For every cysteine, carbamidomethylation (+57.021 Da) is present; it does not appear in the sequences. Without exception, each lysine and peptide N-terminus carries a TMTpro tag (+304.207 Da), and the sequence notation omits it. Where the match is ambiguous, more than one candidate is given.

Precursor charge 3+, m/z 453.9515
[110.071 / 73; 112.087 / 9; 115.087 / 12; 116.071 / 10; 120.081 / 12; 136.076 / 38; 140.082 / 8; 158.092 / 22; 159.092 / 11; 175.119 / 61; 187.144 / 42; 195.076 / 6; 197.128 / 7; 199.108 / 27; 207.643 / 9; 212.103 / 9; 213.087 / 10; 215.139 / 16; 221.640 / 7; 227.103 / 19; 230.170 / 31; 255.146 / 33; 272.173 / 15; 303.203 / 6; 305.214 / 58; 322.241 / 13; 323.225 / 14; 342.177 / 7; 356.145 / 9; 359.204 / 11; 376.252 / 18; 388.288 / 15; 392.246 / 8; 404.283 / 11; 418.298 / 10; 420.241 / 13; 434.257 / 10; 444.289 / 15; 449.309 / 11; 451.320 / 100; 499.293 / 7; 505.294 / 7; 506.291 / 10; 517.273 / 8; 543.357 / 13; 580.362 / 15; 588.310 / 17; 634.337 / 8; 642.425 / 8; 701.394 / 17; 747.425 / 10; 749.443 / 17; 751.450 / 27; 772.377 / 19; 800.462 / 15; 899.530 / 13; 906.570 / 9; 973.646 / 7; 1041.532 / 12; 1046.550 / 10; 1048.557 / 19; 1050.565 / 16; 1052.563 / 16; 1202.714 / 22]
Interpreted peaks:
175.119: y1 +R
272.173: y2 +P
359.204: y3 +S
517.273: y5 +SA
588.310: y6 +A
701.394: y7 +L
800.462: y8 +V
899.530: y9 +V
158.092: y1-NH3
255.146: y2-NH3
342.177: y3-NH3
543.357: b2-NH3
642.425: b3-NH3
112.087: imm. R-NH3
305.214: whole tag
ID: RVVLASASPR [99%]
Formula: C53[13C]7H107N17[15N]2O16 | Precursor error: +0.6 ppm | Bond coverage: 8 of 9 | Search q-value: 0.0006 | Protein: Uncharacterized protein (1810009N02Rik, Q9D927) | Residues: 14-23 | Precursor neutral mass: 1358.833 Da

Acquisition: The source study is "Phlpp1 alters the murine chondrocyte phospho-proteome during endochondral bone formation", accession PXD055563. Sample organism: Mus musculus. Recorded for this sample: material: chondrocytes; extract: total protein (unenriched); fraction: 08. Proteins were proteolysed with trypsin. The experiment used Orbitrap Fusion Lumos as its mass spectrometer.